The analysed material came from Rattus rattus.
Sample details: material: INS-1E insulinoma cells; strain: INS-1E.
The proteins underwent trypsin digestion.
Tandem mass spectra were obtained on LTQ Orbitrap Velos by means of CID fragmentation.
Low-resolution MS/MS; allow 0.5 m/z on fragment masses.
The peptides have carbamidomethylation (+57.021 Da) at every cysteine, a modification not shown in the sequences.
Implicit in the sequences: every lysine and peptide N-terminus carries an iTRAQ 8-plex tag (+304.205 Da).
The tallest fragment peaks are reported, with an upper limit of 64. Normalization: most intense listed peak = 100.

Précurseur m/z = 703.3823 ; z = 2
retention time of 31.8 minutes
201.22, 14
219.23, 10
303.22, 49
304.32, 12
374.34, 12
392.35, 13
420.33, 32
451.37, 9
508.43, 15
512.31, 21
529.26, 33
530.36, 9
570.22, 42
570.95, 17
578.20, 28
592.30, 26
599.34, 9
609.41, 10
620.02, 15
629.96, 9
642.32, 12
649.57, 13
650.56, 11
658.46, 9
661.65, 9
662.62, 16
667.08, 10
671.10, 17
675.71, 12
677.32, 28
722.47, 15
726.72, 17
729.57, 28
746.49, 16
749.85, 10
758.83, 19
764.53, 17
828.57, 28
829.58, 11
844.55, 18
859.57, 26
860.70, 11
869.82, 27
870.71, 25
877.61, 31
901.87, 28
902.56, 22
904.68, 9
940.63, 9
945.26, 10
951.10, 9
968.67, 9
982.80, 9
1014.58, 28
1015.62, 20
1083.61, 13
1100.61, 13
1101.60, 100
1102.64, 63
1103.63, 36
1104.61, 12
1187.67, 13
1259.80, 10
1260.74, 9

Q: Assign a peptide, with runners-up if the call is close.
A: SGEVSLPEQR
Estimated probability: 99%
Not ruled out: n/a

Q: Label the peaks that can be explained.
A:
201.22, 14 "?"
219.23, 10 "?"
303.22, 49 "y2"
304.32, 12 "?"
374.34, 12 "?"
392.35, 13 "b1"
420.33, 32 "?"
451.37, 9 "?"
508.43, 15 "?"
512.31, 21 "y4-NH3"
529.26, 33 "y4"
530.36, 9 "y4 M+1"
570.22, 42 "?"
570.95, 17 "?"
578.20, 28 "b3"
592.30, 26 "?"
599.34, 9 "?"
609.41, 10 "?"
620.02, 15 "?"
629.96, 9 "?"
642.32, 12 "y5"
649.57, 13 "a4"
650.56, 11 "?"
658.46, 9 "?"
661.65, 9 "?"
662.62, 16 "?"
667.08, 10 "?"
671.10, 17 "?"
675.71, 12 "?"
677.32, 28 "b4"
722.47, 15 "?"
726.72, 17 "?"
729.57, 28 "y6"
746.49, 16 "b5-H2O"
749.85, 10 "?"
758.83, 19 "?"
764.53, 17 "b5"
828.57, 28 "y7"
829.58, 11 "y7 M+1"
844.55, 18 "?"
859.57, 26 "b6-H2O"
860.70, 11 "b6-H2O M+1"
869.82, 27 "?"
870.71, 25 "?"
877.61, 31 "b6"
901.87, 28 "?"
902.56, 22 "?"
904.68, 9 "?"
940.63, 9 "?"
945.26, 10 "?"
951.10, 9 "?"
968.67, 9 "?"
982.80, 9 "?"
1014.58, 28 "y9"
1015.62, 20 "y9 M+1"
1083.61, 13 "?"
1100.61, 13 "?"
1101.60, 100 "?"
1102.64, 63 "?"
1103.63, 36 "?"
1104.61, 12 "?"
1187.67, 13 "?"
1259.80, 10 "?"
1260.74, 9 "?"

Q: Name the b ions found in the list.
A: b1, b3, b4, b5 and b6.

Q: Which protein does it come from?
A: Immunoglobulin superfamily member 5 (Igsf5, Q5VJ70, Rattus norvegicus), residues 323 to 332.